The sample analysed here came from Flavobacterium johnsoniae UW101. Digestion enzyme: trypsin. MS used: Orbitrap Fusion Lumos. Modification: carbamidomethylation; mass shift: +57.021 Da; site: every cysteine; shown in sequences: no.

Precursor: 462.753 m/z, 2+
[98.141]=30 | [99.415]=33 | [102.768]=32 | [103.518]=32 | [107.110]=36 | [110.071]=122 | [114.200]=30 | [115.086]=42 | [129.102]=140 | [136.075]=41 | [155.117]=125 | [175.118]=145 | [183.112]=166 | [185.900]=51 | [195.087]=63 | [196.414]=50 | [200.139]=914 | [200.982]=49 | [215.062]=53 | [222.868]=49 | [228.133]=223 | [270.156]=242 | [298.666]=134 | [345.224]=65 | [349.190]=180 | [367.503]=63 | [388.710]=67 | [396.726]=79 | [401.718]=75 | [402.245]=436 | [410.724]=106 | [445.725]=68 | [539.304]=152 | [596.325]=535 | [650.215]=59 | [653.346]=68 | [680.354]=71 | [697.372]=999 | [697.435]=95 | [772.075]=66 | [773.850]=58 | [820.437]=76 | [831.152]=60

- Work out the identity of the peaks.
  175.12 is y1 +R | 345.22 is y3 +IG | 402.25 is y4 +G | 539.30 is y5 +H | 270.16 is y5^2+ | 596.33 is y6 +G | 298.67 is y6^2+ | 697.37 is y7 +T | 349.19 is y7^2+ | 228.13 is b2 +NL | 396.73 is y8-H2O^2+ | 200.14 is a2 | 195.09 is GH internal | 110.07 is imm H

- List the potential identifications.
  NLTGHGIGR (0.99)

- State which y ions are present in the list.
  y1, y3, y4, y5, y6 and y7.

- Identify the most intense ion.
  Identity of m/z 697.372: y7 - the last 7 residues (TGHGIGR), charge 1+.

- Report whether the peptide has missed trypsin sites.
  It has none.